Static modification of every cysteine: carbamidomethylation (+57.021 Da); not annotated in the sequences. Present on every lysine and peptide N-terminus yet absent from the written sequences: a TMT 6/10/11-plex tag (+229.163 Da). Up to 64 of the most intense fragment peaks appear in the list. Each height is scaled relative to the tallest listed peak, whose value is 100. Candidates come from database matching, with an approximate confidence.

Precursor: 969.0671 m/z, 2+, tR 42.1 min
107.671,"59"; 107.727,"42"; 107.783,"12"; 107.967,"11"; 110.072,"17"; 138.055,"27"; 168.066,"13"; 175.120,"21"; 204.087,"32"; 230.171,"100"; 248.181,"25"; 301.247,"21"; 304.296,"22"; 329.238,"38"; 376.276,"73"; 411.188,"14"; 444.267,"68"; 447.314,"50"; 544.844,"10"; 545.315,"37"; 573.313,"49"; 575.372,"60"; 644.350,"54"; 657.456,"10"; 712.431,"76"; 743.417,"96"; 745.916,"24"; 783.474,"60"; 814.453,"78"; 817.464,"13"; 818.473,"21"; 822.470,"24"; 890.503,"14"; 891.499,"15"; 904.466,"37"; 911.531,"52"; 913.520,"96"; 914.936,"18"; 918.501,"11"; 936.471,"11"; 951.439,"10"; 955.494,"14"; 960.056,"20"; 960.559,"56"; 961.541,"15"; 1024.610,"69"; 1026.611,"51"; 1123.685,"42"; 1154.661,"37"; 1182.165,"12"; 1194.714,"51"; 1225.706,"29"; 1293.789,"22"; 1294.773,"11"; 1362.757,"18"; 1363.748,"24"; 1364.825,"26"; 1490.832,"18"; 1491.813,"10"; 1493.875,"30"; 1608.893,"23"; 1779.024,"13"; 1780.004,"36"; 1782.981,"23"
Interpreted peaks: y1 +K = 376.276 | y2 +A = 447.314 | y3 +Q = 575.372 | y4 +H = 712.431 | y5 +A = 783.474 | y6 +Q = 911.531 | y7 +L = 1024.610 | y8 +V = 1123.685 | y9 +A = 1194.714 | y10 +V = 1293.789 | y11 +A = 1364.825 | y12 +E = 1493.875 | y13 +D = 1608.893 | b1 +V = 329.238 | b2 +D = 444.267 | b3 +E = 573.313 | b4 +A = 644.350 | b5 +V = 743.417 | b6 +A = 814.453 | b7 +V = 913.520 | b8 +L = 1026.611 | b9 +Q = 1154.661 | b10 +A = 1225.706 | b11 +H = 1362.757 | b12 +Q = 1490.832 | b12(2+) = 745.916 | a1 = 301.247 | a3 = 545.315 | precursor-H2O(2+) = 960.056 | precursor-NH3(2+) = 960.559 | Imm-H = 110.072 | tag ion = 230.171
Leading candidate: VDEAVAVLQAHQAK
Match probability: 0.99
PTMs: only the fixed ones
Formula: C80[13C]8H147N21[15N]2O25
Precursor error: +2.5 ppm
Matched intensity: 71%
Bond coverage: 13 of 13
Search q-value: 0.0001
From protein: Polyadenylate-binding protein 1 (Pabpc1, Q9EPH8)
Protein positions: 607-620
Protein's organism: Rattus norvegicus
Precursor neutral mass: 1936.120 Da

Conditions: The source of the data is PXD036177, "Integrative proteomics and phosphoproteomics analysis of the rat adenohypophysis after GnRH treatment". In terms of species, the sample is from Rattus norvegicus. The proteins were cleaved with trypsin. Tandem mass spectra were obtained on Q Exactive HF by means of HCD fragmentation.